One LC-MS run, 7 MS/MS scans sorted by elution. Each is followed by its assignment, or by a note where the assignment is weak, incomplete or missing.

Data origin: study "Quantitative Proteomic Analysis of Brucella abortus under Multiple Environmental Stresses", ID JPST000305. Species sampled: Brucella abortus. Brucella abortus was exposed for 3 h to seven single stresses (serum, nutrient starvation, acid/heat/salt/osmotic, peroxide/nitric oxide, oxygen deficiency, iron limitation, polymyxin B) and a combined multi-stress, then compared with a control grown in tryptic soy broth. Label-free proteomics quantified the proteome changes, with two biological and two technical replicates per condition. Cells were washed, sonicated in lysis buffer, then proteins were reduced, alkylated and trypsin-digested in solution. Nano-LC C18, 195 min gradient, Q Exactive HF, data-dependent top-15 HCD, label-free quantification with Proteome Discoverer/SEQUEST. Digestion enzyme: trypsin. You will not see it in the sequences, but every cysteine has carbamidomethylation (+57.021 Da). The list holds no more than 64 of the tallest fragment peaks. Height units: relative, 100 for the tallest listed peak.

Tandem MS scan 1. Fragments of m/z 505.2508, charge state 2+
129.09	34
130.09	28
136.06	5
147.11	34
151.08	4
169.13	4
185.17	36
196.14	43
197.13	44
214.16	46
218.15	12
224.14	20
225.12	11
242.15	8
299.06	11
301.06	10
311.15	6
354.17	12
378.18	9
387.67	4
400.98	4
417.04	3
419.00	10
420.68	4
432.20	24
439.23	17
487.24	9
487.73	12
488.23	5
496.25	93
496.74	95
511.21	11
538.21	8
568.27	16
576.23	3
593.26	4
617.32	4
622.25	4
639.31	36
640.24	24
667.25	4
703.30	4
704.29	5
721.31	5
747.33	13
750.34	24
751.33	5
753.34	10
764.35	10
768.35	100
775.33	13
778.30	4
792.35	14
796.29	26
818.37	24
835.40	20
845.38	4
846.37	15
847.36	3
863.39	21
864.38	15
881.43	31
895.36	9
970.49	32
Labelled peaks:
m/z 130.09: y1-NH3+
m/z 147.11: y1+
m/z 214.16: a2+
m/z 218.15: y2+
m/z 224.14: b2-H2O+
m/z 225.12: b2-NH3+
m/z 242.15: b2+
m/z 311.15: y6-H2O++
m/z 354.17: b3-NH3+
m/z 496.25: prec-H2O++
m/z 496.74: prec-NH3++
m/z 568.27: y5+
m/z 576.23: b5-NH3+
m/z 593.26: b5+
m/z 639.31: y6+
m/z 703.30: b6-H2O+
m/z 704.29: b6-NH3+
m/z 721.31: b6+
m/z 750.34: y7-H2O+
m/z 764.35: a7+
m/z 768.35: y7+
m/z 775.33: b7-NH3+
m/z 792.35: b7+
m/z 835.40: a8+
m/z 845.38: b8-H2O+
m/z 863.39: b8+
m/z 881.43: y8+
Proposed sequence: QLEAEQAAK, carrying a sodium ion in place of a proton (+21.982 Da) at an undetermined site
Confidence: 90%

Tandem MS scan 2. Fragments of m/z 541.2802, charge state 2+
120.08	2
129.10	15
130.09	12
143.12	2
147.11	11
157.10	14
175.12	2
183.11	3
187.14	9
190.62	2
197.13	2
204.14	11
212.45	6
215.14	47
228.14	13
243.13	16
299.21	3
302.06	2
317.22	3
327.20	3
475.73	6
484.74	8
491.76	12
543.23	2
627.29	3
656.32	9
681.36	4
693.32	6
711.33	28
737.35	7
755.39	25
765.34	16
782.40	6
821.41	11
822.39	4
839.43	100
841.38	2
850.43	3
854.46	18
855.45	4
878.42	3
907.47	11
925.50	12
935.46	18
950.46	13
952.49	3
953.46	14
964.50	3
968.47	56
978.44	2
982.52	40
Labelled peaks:
m/z 129.10: y1-H2O+
m/z 130.09: y1-NH3+
m/z 147.11: y1+
m/z 204.14: y2+
m/z 215.14: a2+
m/z 243.13: b2+
m/z 299.21: y3-H2O+
m/z 317.22: y3+
m/z 475.73: y9-H2O++
m/z 484.74: y9++
m/z 681.36: y6+
m/z 765.34: b7+
m/z 782.40: y7+
m/z 821.41: y8-H2O+
m/z 839.43: y8+
m/z 850.43: a8+
m/z 878.42: b8+
m/z 950.46: y9-H2O+
m/z 968.47: y9+
Proposed sequence: LEGTNVELGK + a sodium ion in place of a proton (+21.982 Da) (site open)
Confidence: 90%

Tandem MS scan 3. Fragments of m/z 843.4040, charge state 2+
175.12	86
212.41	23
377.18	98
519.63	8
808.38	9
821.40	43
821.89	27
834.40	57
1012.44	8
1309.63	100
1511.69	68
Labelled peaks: none
Proposed sequence: no reliable match

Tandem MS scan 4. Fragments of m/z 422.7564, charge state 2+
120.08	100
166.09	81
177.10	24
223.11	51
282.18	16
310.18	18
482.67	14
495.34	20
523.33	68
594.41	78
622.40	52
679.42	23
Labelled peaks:
m/z 120.08: immonium F
m/z 166.09: y1+
m/z 223.11: y2+
m/z 495.34: a5+
m/z 523.33: b5+
m/z 594.41: a6+
m/z 622.40: b6+
m/z 679.42: b7+
Proposed sequence: RPGLVVGF
Confidence: 75%

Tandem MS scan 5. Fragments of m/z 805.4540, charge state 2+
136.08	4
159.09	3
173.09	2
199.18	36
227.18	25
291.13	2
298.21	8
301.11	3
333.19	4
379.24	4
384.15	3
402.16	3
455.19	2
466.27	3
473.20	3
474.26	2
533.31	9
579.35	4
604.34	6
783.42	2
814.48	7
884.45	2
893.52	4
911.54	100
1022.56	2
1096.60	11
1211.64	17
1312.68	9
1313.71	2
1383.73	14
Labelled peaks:
m/z 159.09: immonium W
m/z 173.09: int(AT)
m/z 199.18: a2+
m/z 227.18: b2+
m/z 298.21: b3+
m/z 301.11: int(N[Deamidated]GQ)
m/z 333.19: y2+
m/z 379.24: int(PPLA)
m/z 402.16: int(TN[Deamidated]GQ)
m/z 466.27: int(PPLAS)
m/z 533.31: y4+
m/z 579.35: int(PPLASL)
m/z 604.34: y5+
m/z 814.48: y7+
m/z 893.52: y8-H2O+
m/z 911.54: y8+
m/z 1022.56: y9-NH3+
m/z 1096.60: y10+
m/z 1211.64: y11+
m/z 1312.68: y12+
m/z 1383.73: y13+
Proposed sequence: IIATN[Deamidated]GQPPLASLWK
Confidence: 99%

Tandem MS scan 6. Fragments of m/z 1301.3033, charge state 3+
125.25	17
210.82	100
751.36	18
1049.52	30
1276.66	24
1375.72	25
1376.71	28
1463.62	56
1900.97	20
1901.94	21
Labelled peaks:
m/z 751.36: y7+
m/z 1049.52: y10+
m/z 1276.66: y12+
m/z 1375.72: y13+
m/z 1463.62: b12+
m/z 1900.97: y18+
Proposed sequence: FDPNFHQAMFEVPNPDLPNNTVVQVVQAGYAIGDR isolated at M+2
Confidence: 55%

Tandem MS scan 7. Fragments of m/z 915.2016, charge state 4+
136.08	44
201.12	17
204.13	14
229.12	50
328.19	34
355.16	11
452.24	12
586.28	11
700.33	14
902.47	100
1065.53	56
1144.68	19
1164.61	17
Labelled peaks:
m/z 136.08: immonium Y
m/z 201.12: a2+
m/z 204.13: y2+
m/z 229.12: b2+
m/z 328.19: b3+
m/z 355.16: int(PEGA)
m/z 902.47: y9+
m/z 1065.53: y10+
m/z 1164.61: y11+
Proposed sequence: DLVVSMLNQATGLQCPTPEGAFYVYPSCAGLIGK isolated at M+1
Confidence: 40%
Not ruled out: DLVVSMLN[Deamidated]QATGLQCPTPEGAFYVYPSCAGLIGK, probability 10%